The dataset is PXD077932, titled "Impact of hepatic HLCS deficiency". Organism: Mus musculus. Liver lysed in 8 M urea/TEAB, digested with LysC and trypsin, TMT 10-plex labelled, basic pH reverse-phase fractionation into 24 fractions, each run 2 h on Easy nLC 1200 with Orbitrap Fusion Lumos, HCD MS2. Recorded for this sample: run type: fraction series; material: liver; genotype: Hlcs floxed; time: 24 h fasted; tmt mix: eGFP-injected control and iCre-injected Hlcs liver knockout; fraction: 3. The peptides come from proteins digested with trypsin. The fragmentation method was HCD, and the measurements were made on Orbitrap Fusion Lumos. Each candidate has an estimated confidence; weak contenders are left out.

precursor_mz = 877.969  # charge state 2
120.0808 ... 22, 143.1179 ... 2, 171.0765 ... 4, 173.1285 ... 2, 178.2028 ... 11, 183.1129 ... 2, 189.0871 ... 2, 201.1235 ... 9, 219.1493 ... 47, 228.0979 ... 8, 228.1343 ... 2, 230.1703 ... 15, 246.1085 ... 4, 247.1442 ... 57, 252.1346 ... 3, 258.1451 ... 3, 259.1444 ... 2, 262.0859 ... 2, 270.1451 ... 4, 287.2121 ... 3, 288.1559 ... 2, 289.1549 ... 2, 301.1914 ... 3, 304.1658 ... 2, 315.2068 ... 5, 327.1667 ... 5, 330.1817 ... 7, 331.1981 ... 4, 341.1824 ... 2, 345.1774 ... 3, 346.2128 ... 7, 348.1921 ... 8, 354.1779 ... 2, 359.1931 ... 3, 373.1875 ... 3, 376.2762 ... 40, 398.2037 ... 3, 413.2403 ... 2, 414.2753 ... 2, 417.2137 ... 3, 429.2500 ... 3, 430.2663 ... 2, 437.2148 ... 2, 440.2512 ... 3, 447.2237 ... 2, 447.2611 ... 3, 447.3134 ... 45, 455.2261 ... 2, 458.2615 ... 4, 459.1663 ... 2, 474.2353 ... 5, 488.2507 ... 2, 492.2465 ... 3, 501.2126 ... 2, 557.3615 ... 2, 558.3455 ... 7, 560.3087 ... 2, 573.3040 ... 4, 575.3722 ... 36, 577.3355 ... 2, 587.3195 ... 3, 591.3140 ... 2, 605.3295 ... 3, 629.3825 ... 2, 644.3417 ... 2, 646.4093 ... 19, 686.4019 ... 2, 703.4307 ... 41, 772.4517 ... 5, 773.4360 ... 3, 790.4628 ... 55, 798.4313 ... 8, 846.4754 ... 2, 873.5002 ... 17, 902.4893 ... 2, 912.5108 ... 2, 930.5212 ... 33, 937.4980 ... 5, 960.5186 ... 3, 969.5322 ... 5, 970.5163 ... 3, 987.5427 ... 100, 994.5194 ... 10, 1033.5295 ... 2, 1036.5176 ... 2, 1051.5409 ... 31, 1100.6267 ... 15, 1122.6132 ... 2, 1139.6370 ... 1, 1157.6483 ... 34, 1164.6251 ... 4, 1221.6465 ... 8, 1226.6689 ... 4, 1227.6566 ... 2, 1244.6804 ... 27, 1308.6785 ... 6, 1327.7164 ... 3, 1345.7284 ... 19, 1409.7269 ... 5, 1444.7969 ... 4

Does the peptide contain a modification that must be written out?
Yes, this peptide has oxidation on M10 and a TMT 6/10/11-plex tag on K16.

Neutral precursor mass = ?
The neutral mass is 1753.923 Da, from (m/z − 1.00728) × 2.

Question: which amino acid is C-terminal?
Lysine (K).

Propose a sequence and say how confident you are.
VFVTSGLGGM[Oxidation]SGAQAK[TMT6plex] (0.99)

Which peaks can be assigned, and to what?
120.0808: imm F | 171.0765: internal-TS-H2O | 173.1285: internal-VT-CO | 183.1129: internal-VT-H2O | 189.0871: internal-TS | 201.1235: internal-VT | 219.1493: a2 | 228.0979: internal-TSG-H2O | 228.1343: internal-GLG | 230.1703: whole tag | 246.1085: internal-TSG | 247.1442: b2 | 258.1451: internal-SGL | 262.0859: internal-GGM[Oxidation] | 270.1451: internal-VTS-H2O | 288.1559: internal-VTS | 330.1817: internal-FVT-H2O | 345.1774: internal-VTSG | 346.2128: b3 | 348.1921: internal-FVT | 359.1931: internal-TSGL | 376.2762: y1 | 429.2500: b4-H2O | 447.2611: b4 | 447.3134: y2 | 557.3615: y3-H2O | 558.3455: y3-NH3 | 573.3040: b6-H2O | 575.3722: y3 | 591.3140: b6 | 629.3825: y4-NH3 | 646.4093: y4 | 686.4019: y5-NH3 | 703.4307: y5 | 772.4517: y6-H2O | 773.4360: y6-NH3 | 790.4628: y6 | 873.5002: y7-CH4SO | 930.5212: y8-CH4SO | 937.4980: y7 | 987.5427: y9-CH4SO | 994.5194: y8 | 1033.5295: y9-H2O | 1051.5409: y9 | 1100.6267: y10-CH4SO | 1157.6483: y11-CH4SO | 1164.6251: y10 | 1221.6465: y11 | 1244.6804: y12-CH4SO | 1308.6785: y12 | 1345.7284: y13-CH4SO | 1409.7269: y13 | 1444.7969: y14-CH4SO

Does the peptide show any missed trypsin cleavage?
No, none.

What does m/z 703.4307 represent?
The m/z 703.4307 peak is y5, meaning the last 5 residues (GAQAK), charge 1+.